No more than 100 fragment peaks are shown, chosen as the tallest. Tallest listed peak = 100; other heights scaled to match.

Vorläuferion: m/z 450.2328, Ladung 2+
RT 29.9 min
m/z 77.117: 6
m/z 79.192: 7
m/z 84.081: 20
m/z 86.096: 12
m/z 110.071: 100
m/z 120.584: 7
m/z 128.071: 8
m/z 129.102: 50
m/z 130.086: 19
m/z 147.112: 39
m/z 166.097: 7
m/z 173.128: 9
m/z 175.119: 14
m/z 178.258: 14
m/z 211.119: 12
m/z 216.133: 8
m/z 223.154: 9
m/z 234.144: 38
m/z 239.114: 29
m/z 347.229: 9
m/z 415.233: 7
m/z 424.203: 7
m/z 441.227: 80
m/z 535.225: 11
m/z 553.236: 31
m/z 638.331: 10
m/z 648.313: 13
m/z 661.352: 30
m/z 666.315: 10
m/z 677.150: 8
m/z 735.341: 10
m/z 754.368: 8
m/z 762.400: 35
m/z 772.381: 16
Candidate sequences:
  HTAENLSK	very strong
Theoretical neutral mass: 898.4508 Da; Matched intensity: 80%; Cleavages seen: 5 of 7; Observed mass: 898.451 Da
What each peak is: 110.07: Imm-H; 441.23: prec-H2O++; 129.10: y1-H2O; 147.11: y1; 234.14: y2; 762.40: y7; 553.24: b5; 661.35: y6; 239.11: b2; 84.08: Imm-K-NH3; 130.09: y1-NH3; 648.31: b6-H2O; 86.10: Imm-L/I; 211.12: a2; 535.23: b5-H2O; 735.34: b7-H2O; 666.32: b6; 347.23: y3; 216.13: y2-H2O

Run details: Sample conditions: organism: Saccharomyces cerevisiae. Digestion: trypsin. Dissociation method: HCD.